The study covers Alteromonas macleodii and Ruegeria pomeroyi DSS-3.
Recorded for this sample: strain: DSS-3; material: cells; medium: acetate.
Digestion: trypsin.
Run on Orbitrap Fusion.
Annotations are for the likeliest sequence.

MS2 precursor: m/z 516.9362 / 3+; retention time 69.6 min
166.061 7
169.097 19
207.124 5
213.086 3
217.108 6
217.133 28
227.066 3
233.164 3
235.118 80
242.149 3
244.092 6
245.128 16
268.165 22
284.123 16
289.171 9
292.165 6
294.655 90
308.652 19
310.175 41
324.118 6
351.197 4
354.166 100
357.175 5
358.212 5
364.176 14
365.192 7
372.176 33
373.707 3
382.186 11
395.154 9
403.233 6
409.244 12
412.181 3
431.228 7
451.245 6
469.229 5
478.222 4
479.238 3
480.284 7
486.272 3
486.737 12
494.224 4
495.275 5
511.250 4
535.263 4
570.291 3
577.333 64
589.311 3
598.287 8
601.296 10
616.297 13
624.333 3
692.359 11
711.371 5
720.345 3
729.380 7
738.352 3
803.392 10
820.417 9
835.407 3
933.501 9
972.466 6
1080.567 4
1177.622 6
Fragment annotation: [(310.175, "y2 +YK"), (409.244, "y3 +V"), (480.284, "y4 +A"), (577.333, "y5 +P"), (289.171, "y5 2+"), (692.359, "y6 +D"), (820.417, "y7 +Q"), (933.501, "y8 +L"), (1080.567, "y9 +F"), (1177.622, "y10 +P"), (589.311, "y10 2+"), (235.118, "b2 +HP"), (372.176, "b3 +H"), (469.229, "b4 +P"), (616.297, "b5 +F"), (308.652, "b5 2+"), (729.380, "b6 +L"), (365.192, "b6 2+"), (972.466, "b8 +QD"), (486.737, "b8 2+"), (535.263, "b9 2+ +P"), (292.165, "y2-H2O"), (803.392, "y7-NH3"), (217.108, "b2-H2O"), (354.166, "b3-H2O"), (598.287, "b5-H2O"), (711.371, "b6-H2O"), (478.222, "b8-NH3 2+"), (207.124, "a2"), (169.097, "int(PA)"), (213.086, "int(DP)"), (217.133, "int(PF-CO)"), (242.149, "int(LQ)"), (244.092, "int(QD)"), (245.128, "int(PF)"), (268.165, "int(PAV)"), (284.123, "int(DPA)"), (357.175, "int(LQD)"), (358.212, "int(PFL)"), (382.186, "int(HPF)"), (412.181, "int(QDPA)"), (431.228, "int(PAVY)"), (479.238, "int(PHPF)"), (486.272, "int(PFLQ)"), (601.296, "int(PFLQD)")]
Proposed peptides: {"HPHPFLQDPAVYK": "99%"}
Modifications: none
Calculated monoisotopic mass: 1547.7885 Da
Precursor error: -1.1 ppm
Protein: Peptide/opine/nickel uptake family ABC transporter, periplasmic substrate-binding protein (SPO2814, Q5LPN4)
Organism: Ruegeria pomeroyi